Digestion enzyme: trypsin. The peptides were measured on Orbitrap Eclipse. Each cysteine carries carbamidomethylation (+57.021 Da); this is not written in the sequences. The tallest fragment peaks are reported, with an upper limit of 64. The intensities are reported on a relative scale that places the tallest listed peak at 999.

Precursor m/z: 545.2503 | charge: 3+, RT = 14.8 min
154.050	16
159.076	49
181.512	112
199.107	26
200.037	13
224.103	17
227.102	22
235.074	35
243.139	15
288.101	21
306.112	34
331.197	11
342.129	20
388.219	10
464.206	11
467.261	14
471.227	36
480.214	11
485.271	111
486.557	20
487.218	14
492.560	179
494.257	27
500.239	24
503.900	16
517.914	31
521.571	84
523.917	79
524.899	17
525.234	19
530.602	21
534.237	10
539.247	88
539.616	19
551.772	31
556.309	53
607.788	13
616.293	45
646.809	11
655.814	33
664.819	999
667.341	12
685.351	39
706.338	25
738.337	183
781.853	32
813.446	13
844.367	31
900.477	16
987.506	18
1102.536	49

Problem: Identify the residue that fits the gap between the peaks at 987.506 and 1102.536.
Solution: Spacing 115.030 -> aspartate (D), residue mass 115.027.

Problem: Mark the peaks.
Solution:
331.197: y3
388.219: y4
485.271: y5
243.139: y5(2+)
556.309: y6
685.351: y7
813.446: y8
900.477: y9
987.506: y10
494.257: y10(2+)
1102.536: y11
551.772: y11(2+)
616.293: y12(2+)
664.819: y13(2+)
738.337: y14(2+)
492.560: y14(3+)
781.853: y15(2+)
521.571: y15(3+)
159.076: b2
306.112: b3
467.261: y5-H2O
667.341: y7-H2O
655.814: y13-H2O(2+)
706.338: y14-CH4SO(2+)
288.101: b3-H2O
523.917: parent-CH4SO(3+)
539.247: parent-H2O(3+)
199.107: internal-PE-CO
227.102: internal-PE
235.074: internal-SM(ox)
342.129: internal-PED

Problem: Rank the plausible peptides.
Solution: ASM(ox)PEDSSKEAPGPSK
Confidence: confident
Competing matches: -